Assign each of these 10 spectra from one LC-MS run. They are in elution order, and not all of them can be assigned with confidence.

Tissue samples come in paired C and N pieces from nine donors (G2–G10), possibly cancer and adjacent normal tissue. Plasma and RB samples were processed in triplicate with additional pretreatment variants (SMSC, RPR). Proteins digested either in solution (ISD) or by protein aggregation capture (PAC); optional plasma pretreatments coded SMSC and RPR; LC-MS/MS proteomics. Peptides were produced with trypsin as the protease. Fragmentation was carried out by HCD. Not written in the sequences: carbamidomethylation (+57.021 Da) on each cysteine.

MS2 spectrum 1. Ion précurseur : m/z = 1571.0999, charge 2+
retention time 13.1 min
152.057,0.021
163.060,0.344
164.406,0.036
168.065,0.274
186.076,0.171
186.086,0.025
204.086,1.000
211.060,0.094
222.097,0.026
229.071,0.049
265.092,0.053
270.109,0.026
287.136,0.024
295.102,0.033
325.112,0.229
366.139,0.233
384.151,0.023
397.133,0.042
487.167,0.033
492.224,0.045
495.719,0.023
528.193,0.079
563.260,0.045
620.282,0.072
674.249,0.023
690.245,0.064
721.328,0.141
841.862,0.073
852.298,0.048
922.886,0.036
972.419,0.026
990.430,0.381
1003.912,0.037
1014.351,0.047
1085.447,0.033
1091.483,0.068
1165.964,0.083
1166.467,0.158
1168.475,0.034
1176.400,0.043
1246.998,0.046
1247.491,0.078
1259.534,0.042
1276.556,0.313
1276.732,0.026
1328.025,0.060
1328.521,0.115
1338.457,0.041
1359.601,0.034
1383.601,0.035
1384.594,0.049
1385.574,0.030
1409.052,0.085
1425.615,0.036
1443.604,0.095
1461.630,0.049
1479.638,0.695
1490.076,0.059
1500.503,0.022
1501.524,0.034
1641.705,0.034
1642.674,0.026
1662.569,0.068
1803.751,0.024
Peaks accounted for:
| m/z | ion |
|---|---|
| 492.224 | y4 |
| 563.260 | y5 +A |
| 620.282 | y6 +G |
| 721.328 | y7 +T |
| 990.430 | y10 +PGD |
| 495.719 | y10 2+ |
| 1091.483 | y11 +T |
| 186.086 | b2 +NA |
| 287.136 | b3 +T |
| 972.419 | y10-H2O |
| 270.109 | b3-NH3 |
| 168.065 | HexNAc-2H2O oxonium |
| 186.076 | HexNAc-H2O oxonium |
| 204.086 | HexNAc oxonium |
| 366.139 | HexHexNAc oxonium |
| 528.193 | Hex2HexNAc oxonium |
| 841.862 | Y2 2+ |
| 922.886 | Y3 2+ |
| 1003.912 | Y4 2+ |
| 1276.556 | Y0 |
| 1479.638 | Y1 |
Proposed sequence: N[Glycan:HexNAc2Hex9]ATPGDTGAGCQK - 0.90
Elemental formula: C119H197N19O76S
Error: -0.1 ppm
Order not shown by the fragments: N1-A2, P4-D6, G10-K13

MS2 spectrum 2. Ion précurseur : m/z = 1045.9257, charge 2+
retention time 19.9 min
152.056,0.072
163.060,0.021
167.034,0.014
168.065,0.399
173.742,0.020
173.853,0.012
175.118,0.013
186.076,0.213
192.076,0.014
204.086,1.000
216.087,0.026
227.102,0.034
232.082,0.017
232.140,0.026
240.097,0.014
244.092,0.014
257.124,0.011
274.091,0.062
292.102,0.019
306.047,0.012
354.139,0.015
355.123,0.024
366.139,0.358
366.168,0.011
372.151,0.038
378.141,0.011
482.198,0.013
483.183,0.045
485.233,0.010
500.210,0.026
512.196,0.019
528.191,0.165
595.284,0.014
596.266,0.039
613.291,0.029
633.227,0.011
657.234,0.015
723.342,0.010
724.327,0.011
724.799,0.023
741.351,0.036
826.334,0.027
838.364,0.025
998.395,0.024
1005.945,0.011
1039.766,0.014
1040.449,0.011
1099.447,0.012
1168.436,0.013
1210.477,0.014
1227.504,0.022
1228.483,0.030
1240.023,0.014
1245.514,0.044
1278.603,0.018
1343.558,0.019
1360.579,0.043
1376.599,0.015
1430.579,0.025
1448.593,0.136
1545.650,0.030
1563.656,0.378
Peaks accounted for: nothing assigned
Proposed sequence: no peptide assigned

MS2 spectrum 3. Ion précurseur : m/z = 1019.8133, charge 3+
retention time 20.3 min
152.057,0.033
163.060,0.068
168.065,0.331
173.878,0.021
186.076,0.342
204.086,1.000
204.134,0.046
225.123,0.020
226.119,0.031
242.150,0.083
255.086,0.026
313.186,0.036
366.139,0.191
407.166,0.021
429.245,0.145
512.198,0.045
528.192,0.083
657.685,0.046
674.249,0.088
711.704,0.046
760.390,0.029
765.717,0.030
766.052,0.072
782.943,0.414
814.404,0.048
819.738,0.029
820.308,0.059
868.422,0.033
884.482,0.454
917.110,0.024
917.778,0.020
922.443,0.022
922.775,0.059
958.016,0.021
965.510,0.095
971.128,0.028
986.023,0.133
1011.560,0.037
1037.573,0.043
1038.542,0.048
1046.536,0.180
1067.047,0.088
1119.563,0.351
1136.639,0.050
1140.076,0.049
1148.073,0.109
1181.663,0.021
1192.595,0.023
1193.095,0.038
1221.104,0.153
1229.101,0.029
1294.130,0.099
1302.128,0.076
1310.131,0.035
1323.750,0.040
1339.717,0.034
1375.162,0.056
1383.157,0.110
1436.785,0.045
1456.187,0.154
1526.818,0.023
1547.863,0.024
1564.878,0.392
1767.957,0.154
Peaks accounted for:
| m/z | ion |
|---|---|
| 429.245 | y7 2+ |
| 1323.750 | y11 |
| 1436.785 | y12 +L |
| 1038.542 | b9 |
| 168.065 | HexNAc-2H2O oxonium |
| 186.076 | HexNAc-H2O oxonium |
| 204.086 | HexNAc oxonium |
| 366.139 | HexHexNAc oxonium |
| 512.198 | HexHexNAcFuc oxonium |
| 528.192 | Hex2HexNAc oxonium |
| 965.510 | Y2 2+ |
| 1046.536 | Y3 2+ |
Proposed sequence: SLNHSKQRSTLPR, glycosylated (about 1534 Da of glycan, composition uncertain) - 0.90

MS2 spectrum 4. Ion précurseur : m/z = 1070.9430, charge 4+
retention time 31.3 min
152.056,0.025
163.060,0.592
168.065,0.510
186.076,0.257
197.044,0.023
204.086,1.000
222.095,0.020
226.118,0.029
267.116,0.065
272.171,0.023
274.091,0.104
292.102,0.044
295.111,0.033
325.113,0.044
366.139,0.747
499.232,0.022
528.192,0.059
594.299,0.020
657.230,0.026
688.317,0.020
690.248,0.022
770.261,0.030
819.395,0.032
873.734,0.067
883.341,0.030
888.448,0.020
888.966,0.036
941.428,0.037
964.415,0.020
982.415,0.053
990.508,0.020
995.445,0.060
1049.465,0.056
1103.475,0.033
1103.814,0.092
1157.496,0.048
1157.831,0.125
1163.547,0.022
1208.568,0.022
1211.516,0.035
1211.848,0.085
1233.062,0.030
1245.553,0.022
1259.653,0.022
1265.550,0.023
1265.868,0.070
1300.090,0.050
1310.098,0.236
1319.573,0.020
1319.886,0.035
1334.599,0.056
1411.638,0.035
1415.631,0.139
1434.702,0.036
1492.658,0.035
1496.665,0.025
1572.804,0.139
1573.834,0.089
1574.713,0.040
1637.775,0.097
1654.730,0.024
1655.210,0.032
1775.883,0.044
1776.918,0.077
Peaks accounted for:
| m/z | ion |
|---|---|
| 594.299 | y4 |
| 1434.702 | y12 |
| 295.111 | b2 +MY |
| 770.261 | b7 |
| 883.341 | b8 +I |
| 982.415 | b9 +V |
| 990.508 | y8-H2O |
| 964.415 | b9-H2O |
| 267.116 | a2 |
| 168.065 | HexNAc-2H2O oxonium |
| 186.076 | HexNAc-H2O oxonium |
| 204.086 | HexNAc oxonium |
| 366.139 | HexHexNAc oxonium |
| 528.192 | Hex2HexNAc oxonium |
| 873.734 | Y1 3+ |
| 941.428 | Y2 3+ |
| 995.445 | Y3 3+ |
| 1049.465 | Y4 3+ |
| 1103.475 | Y5 3+ |
| 1208.568 | Y0 2+ |
| 1310.098 | Y1 2+ |
| 1411.638 | Y2 2+ |
| 1492.658 | Y3 2+ |
| 1654.730 | Y5 2+ |
| 226.118 | int. PQ |
| 1103.814 | Y5 3+ iso1 |
Proposed sequence: MYSEGSDIVPQSNETALHYFK plus an N-glycan near 1865 Da; its composition is open - 0.90

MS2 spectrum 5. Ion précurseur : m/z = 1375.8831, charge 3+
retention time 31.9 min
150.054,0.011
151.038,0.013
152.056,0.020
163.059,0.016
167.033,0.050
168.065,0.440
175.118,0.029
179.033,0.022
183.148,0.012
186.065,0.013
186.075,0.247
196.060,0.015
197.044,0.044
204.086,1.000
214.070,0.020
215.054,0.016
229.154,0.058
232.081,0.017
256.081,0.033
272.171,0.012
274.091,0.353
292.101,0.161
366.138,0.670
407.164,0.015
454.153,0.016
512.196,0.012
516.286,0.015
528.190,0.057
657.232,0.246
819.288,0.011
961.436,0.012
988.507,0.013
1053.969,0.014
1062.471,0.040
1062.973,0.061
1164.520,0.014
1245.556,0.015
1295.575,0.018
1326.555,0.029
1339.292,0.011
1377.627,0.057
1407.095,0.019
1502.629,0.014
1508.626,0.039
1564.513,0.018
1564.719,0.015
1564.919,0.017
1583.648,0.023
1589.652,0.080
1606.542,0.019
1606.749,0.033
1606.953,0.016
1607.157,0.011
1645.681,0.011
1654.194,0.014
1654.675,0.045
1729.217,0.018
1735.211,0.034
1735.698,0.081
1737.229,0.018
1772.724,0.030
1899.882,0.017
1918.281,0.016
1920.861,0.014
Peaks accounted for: nothing assigned
Proposed sequence: unidentified

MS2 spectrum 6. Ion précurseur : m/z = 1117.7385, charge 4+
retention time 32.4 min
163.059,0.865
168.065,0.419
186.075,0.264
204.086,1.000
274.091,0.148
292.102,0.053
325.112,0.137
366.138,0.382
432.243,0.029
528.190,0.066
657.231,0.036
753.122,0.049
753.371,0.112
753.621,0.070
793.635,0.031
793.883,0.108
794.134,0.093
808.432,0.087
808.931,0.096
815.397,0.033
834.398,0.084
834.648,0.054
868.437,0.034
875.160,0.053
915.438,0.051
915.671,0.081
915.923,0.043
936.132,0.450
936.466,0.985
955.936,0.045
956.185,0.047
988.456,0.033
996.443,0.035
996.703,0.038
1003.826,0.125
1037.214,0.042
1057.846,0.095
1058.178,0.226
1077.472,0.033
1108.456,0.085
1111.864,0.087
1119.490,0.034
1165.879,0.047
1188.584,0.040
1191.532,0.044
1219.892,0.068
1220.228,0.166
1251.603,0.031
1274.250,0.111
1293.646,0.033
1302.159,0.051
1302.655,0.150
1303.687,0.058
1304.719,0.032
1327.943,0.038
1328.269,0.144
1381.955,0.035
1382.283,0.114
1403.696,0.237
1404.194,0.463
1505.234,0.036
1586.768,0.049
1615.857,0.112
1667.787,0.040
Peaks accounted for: nothing assigned
Proposed sequence: no reliable match

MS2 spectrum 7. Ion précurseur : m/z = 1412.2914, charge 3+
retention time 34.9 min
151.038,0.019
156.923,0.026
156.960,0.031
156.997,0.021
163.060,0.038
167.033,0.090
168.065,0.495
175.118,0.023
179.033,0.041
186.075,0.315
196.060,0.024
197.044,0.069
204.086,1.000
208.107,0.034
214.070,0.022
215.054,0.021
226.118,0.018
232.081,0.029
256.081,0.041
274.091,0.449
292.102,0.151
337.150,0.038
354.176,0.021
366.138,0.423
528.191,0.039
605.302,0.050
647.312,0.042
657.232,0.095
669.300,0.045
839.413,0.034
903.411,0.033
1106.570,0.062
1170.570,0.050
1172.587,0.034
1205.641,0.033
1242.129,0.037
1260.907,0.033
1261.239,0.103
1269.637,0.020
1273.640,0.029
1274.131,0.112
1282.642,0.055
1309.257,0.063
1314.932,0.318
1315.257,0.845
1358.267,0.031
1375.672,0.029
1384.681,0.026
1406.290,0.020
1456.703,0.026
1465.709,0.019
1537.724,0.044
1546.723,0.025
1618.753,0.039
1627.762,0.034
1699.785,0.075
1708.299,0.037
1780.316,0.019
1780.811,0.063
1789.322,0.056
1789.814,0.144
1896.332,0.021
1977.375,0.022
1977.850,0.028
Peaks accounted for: nothing assigned
Proposed sequence: unknown

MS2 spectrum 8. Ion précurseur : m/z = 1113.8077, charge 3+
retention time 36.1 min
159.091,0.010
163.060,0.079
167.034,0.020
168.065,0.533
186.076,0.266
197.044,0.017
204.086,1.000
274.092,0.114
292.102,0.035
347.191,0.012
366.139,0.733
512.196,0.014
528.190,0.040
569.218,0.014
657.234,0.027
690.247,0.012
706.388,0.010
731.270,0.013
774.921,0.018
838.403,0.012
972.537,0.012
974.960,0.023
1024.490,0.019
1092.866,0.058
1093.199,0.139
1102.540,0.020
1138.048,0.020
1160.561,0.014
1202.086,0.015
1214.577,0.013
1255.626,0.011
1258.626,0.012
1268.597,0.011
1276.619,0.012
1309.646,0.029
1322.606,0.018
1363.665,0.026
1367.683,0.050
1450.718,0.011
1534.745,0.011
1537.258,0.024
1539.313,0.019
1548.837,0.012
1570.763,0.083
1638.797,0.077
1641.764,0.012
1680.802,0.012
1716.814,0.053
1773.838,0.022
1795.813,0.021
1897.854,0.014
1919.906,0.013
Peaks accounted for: nothing assigned
Proposed sequence: no confident match

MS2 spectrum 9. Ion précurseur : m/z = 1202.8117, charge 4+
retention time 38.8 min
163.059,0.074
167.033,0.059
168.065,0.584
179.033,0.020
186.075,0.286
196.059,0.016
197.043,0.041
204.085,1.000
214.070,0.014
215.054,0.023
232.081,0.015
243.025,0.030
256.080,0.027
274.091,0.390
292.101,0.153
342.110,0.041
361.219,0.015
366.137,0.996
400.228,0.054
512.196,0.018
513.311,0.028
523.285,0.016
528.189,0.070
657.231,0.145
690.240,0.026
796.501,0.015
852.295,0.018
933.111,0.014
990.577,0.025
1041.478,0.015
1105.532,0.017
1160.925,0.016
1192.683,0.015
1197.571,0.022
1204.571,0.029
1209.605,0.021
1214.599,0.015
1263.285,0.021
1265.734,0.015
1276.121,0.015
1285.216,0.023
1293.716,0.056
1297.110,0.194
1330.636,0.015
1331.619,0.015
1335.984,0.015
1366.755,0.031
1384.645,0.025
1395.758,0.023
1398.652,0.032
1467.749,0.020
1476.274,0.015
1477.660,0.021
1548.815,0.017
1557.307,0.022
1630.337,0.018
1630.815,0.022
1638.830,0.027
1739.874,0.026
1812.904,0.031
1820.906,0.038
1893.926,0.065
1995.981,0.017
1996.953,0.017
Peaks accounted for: nothing assigned
Proposed sequence: no reliable match

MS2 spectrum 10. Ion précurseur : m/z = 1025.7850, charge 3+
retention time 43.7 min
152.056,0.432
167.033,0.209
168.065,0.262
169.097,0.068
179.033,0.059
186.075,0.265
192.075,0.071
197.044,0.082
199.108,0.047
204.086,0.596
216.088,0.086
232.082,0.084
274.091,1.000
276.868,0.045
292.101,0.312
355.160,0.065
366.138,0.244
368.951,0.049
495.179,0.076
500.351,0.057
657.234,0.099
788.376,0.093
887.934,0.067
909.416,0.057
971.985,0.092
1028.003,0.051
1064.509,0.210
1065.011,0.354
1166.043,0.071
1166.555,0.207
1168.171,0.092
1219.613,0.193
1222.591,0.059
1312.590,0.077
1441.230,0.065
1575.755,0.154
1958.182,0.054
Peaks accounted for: nothing assigned
Proposed sequence: no peptide assigned